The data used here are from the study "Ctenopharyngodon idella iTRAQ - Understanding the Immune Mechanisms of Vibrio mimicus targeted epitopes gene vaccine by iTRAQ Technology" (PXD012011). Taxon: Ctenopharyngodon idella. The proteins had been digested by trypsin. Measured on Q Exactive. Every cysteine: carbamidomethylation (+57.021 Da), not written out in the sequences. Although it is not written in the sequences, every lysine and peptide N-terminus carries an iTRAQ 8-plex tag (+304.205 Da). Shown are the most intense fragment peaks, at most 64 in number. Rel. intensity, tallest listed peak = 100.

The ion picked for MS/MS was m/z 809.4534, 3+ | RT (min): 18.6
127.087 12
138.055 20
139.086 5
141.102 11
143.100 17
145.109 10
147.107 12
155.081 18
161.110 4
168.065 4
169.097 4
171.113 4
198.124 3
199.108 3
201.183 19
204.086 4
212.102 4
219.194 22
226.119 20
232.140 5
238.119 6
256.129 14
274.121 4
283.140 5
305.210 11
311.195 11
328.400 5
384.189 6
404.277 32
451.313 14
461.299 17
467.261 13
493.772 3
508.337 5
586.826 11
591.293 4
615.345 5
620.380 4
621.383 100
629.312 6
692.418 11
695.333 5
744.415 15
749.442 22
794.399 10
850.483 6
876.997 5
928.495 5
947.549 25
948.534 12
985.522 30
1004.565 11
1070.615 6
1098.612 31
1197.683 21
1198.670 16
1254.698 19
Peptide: VGP[+15.9949]P[+15.9949]GPSGIVGPAGPTGAP[+15.9949]GK
Certainty: 0.70
Interpreted peaks: 127.087 int GP-CO, 141.102 int PA-CO, 155.081 int GP, 169.097 int PA, 171.113 int GI, 199.108 int PT, 226.119 int GPA, 238.119 int GPT-H2O, 256.129 int GPT, 283.140 int GPAG, 305.210 cleaved tag, 311.195 y3(2+), 404.277 b1, 451.313 y1, 461.299 b2, 493.772 y8-H2O(2+), 508.337 y2, 586.826 y10(2+), 615.345 y11(2+), 621.383 y3, 692.418 y4, 744.415 b5, 749.442 y5, 850.483 y6, 928.495 b7, 947.549 y7, 985.522 b8, 1004.565 y8, 1070.615 a9, 1098.612 b9, 1197.683 b10, 1254.698 b11